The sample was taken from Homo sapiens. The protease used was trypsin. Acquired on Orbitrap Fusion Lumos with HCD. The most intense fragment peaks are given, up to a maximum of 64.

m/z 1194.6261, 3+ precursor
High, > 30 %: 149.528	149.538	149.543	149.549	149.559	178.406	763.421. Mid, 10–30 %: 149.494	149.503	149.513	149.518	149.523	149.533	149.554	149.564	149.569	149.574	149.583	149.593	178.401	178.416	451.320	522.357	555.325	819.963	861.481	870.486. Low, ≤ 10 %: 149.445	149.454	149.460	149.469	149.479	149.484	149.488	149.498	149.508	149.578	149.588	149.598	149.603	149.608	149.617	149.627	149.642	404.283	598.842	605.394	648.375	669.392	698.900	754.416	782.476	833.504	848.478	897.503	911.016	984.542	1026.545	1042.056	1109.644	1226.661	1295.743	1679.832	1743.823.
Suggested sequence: (tmtpro)-K(tmtpro)QEDSVTELTVEDSGESLEDLM(ox)AK(tmtpro), very strong, 99%
Modifications: a TMTpro tag on the N-terminus, a TMTpro tag on K1, oxidation on M22 and a TMTpro tag on K24 | Formula: C133[13C]21H256N30[15N]6O57S | Monoisotopic mass: 3580.8487 Da | Precursor mass error: +2.2 ppm | Bond coverage: 17 of 23
Assignments: 451.320 is y1 | 522.357 is y2 | 555.325 is b4^2 | 598.842 is b5^2 | 605.394 is y3-CH4SO | 648.375 is b6^2 | 669.392 is y3 | 698.900 is b7^2 | 754.416 is b8-H2O^2 | 763.421 is b8^2 | 782.476 is y4 | 819.963 is b9^2 | 833.504 is y5-CH4SO | 861.481 is b10-H2O^2 | 870.486 is b10^2 | 897.503 is y5 | 911.016 is b11-H2O^2 | 984.542 is b12^2 | 1026.545 is y6 | 1042.056 is b13^2 | 1109.644 is b4 | 1226.661 is y8 | 1295.743 is b6 | 1679.832 is y13-CH4SO | 1743.823 is y13